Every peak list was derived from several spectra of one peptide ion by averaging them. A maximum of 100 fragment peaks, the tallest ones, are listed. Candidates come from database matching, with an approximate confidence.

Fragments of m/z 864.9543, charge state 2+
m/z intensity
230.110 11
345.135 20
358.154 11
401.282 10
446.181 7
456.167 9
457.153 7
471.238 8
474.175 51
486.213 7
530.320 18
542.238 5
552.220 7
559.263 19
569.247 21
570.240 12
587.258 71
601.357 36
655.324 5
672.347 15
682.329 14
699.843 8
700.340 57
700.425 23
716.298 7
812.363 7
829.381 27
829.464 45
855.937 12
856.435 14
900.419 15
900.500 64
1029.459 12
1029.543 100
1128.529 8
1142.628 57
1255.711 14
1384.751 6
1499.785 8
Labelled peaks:
  230.110 b2
  345.135 b3
  358.154 DEL internal
  401.282 y3
  446.181 a4
  456.167 b4-H2O
  457.153 b4-NH3
  471.238 DELI internal
  474.175 b4
  486.213 QDEL internal
  530.320 y4
  559.263 a5
  569.247 b5-H2O
  570.240 b5-H2O isotope
  587.258 b5
  601.357 y5
  672.347 a6
  682.329 b6-H2O
  700.340 b6
  700.425 y6
  812.363 b7-NH3
  829.381 b7
  829.464 y7
  855.937 p-H2O(2+)
  856.435 p-NH3(2+)
  900.419 b8
  900.500 y8
  1029.459 b9
  1029.543 y9
  1128.529 b10
  1142.628 y10
  1255.711 y11
  1384.751 y12
  1499.785 y13
Candidates, best first: {"TQDELIEAEVAELLR": 0.98}
Molecular formula: C74H125N19O28; Monoisotopic mass: 1727.8941 Da; Matched intensity: 96%; Cleavages seen: 11 of 14

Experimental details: The sample was prepared from Zea mays. Ions fragmented via CID.